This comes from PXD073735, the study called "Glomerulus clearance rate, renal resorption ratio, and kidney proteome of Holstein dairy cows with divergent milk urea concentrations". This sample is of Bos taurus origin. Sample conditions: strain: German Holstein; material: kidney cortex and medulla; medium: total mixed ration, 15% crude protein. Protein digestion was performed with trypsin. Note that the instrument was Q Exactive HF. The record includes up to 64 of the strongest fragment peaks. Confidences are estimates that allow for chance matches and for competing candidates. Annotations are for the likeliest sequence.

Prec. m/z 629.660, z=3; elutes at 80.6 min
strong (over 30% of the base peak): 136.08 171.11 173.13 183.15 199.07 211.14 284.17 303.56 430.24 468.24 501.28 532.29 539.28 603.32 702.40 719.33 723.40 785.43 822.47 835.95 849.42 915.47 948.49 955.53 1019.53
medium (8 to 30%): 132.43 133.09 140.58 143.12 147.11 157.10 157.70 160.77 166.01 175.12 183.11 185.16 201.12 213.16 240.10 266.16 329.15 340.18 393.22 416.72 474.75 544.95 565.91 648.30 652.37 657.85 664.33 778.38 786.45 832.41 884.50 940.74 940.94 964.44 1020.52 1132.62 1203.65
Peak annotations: 147.11 y(1) +K, 284.17 y(2) +H, 532.29 y(4) +TF, 603.32 y(5) +A, 702.40 y(6) +V, 849.42 y(7) +M(ox), 948.49 y(8) +V, 474.75 y(8)++, 1019.53 y(9) +A, 1132.62 y(10) +L, 1203.65 y(11) +A, 835.95 y(15)++, 266.16 y(2)-H2O, 785.43 y(7)-CH4SO, 832.41 y(7)-NH3, 884.50 y(8)-CH4SO, 955.53 y(9)-CH4SO, 657.85 y(12)-NH3++, 199.07 b(2)-H2O, 1020.52 b(10)-H2O, 329.15 internal EQA, 340.18 internal PLE, 468.24 internal PLEQ, 539.28 internal PLEQA
Candidate sequences:
1. (ac)-SSPLEQALAVM(ox)VATFHK: 0.99
Mods: acetylation on the N-terminus and oxidation on M11
Formula: C84H135N21O26S
Monoisotopic mass: 1885.9608 Da
Bond coverage: 11 of 16
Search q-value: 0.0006
Protein: Protein S100-A2 (S100A2, P10462)
Taxon: Bos taurus
Neutral mass: 1885.958 Da